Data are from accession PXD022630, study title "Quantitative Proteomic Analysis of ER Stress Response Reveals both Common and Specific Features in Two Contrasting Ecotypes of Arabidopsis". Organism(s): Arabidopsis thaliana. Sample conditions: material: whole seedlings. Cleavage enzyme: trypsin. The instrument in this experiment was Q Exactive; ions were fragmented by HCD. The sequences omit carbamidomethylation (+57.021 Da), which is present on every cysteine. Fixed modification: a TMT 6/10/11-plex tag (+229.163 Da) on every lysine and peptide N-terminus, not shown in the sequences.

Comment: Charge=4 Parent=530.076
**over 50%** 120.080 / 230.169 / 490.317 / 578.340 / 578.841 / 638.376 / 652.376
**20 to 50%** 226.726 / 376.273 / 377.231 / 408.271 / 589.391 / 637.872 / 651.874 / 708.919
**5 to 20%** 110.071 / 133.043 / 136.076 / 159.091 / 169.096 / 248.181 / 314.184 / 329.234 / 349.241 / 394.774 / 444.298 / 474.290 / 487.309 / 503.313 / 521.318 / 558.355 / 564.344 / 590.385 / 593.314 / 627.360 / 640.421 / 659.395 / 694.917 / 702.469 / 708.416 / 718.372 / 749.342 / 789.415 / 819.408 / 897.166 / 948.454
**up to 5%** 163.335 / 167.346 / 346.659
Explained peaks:
ion	m/z
y1	376.273
y2	490.317
y4	702.469
b3^2	408.271
b5^2	521.318
b6^2	578.340
b7^2	651.874
b8^2	708.416
immonium F	120.080
tag ion	230.169
Likeliest peptide: DLKPENFLLVNK [high, 99%]
Modified residues: only the fixed ones
Elemental formula: C90[13C]12H168N19[15N]3O25
Calculated mass: 2116.2865 Da
Cleavages seen: 7 of 11
Observed mass: 2116.275 Da
Order taken from the database: D1-K3, P4-E5, L9-V10